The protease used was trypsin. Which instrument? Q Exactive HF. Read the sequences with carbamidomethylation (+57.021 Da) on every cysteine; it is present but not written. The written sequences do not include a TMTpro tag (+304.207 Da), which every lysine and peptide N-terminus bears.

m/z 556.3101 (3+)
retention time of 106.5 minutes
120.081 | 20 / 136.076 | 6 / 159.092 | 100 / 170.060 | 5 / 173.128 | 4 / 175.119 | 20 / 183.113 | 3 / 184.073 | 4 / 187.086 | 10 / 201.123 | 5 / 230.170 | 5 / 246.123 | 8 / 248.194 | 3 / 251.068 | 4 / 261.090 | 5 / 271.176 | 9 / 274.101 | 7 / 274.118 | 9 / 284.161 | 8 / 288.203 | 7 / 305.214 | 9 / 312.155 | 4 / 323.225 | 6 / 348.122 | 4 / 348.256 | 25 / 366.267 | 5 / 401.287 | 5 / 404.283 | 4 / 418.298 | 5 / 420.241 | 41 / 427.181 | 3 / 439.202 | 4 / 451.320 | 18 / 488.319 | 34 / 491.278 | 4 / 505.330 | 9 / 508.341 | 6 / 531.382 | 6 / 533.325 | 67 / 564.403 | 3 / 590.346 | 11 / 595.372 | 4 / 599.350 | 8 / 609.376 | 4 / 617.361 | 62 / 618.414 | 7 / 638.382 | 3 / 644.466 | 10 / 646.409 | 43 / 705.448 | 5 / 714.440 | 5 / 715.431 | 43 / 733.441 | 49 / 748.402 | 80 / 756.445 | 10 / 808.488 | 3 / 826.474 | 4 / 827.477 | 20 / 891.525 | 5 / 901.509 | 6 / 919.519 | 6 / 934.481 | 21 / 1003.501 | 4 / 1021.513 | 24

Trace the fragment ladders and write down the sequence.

With a charge of 3+, the precursor at m/z 556.3101 amounts to 1665.908 Da as a neutral molecule.

y ladder, starting at 19.018 for water plus a proton, read from the C-terminus:
y1 175.119: +156.101 = R
y2 288.203: +113.084 = L/I
y3 401.287: +113.084 = L/I
y4 488.319: +87.032 = S
y5 617.361: +129.042 = E
y6 748.402: +131.041 = M
y7 934.481: +186.079 = W
y8 1021.513: +87.032 = S
Subtract the last y ion from the whole peptide (MH+): 645.40 = residues left unassigned

b series, read from the N-terminus, beginning at a proton (1.007):
b1 420.241: +419.234 = D with the terminal +304.21
b2 533.325: +113.084 = L/I
b3 646.409: +113.084 = L/I
b4 733.441: +87.032 = S
b5 919.519: +186.078 = W

The matched sequence, DLLSWMESIIR, has a theoretical mass of 1665.908 Da. Note that the steps do not separate L from I.

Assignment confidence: confident, 99%
Explained peaks: 175.12 is y1 | 288.20 is y2 | 401.29 is y3 | 488.32 is y4 | 617.36 is y5 | 748.40 is y6 | 934.48 is y7 | 1021.51 is y8 | 420.24 is b1 | 533.33 is b2 | 646.41 is b3 | 733.44 is b4 | 919.52 is b5 | 271.18 is y2-NH3 | 599.35 is y5-H2O | 1003.50 is y8-H2O | 715.43 is b4-H2O | 901.51 is b5-H2O | 505.33 is a2 | 618.41 is a3 | 705.45 is a4 | 891.53 is a5 | 173.13 is int. LS-CO | 183.11 is int. LS-H2O | 201.12 is int. LS | 246.12 is int. SW-CO | 261.09 is int. ME | 274.12 is int. SW | 348.12 is int. MES | 159.09 is Imm-W | 305.21 is whole tag